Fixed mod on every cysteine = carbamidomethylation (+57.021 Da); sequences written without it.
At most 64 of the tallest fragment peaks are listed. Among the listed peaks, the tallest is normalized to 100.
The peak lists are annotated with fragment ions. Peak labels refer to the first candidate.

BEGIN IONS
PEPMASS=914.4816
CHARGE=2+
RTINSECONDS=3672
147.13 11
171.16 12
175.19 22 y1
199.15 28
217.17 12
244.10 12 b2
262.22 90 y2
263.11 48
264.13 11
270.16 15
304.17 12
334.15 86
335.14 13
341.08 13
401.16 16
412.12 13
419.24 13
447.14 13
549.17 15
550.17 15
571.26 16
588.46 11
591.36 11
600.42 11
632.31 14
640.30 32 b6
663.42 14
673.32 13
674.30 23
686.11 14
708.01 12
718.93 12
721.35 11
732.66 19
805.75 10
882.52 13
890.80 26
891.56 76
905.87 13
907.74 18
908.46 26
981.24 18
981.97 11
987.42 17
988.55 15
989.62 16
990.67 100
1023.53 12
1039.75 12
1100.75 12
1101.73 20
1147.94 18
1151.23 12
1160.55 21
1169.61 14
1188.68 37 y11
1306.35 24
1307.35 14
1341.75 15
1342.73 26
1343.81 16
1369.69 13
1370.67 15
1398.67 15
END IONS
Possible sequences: {"SRLPADNEVVSLVADSR": "90%"}
Mods: none
Chemical formula: C76H130N24O28
Calculated mass: 1826.9486 Da
Matched intensity: 14%
Bond coverage: 4 of 16
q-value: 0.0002
Protein match: Precorrin-8X methylmutase (MSMEG_3872, A0QZ25)
Location: 86-102
Order not fixed by the main ion series: S1-R2, L3-D6, N7-D15

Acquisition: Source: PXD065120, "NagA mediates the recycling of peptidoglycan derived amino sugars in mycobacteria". Species: Mycolicibacterium smegmatis. Sample conditions: material: whole cells; medium: Middlebrook 7H9; time: mid-exponential phase (OD600 0.8); genotype: nagA deletion mutant. Proteins were subjected to digestion with trypsin. The spectra were recorded on Orbitrap Fusion. Fragments were measured at unit resolution, so match them within 0.5 m/z.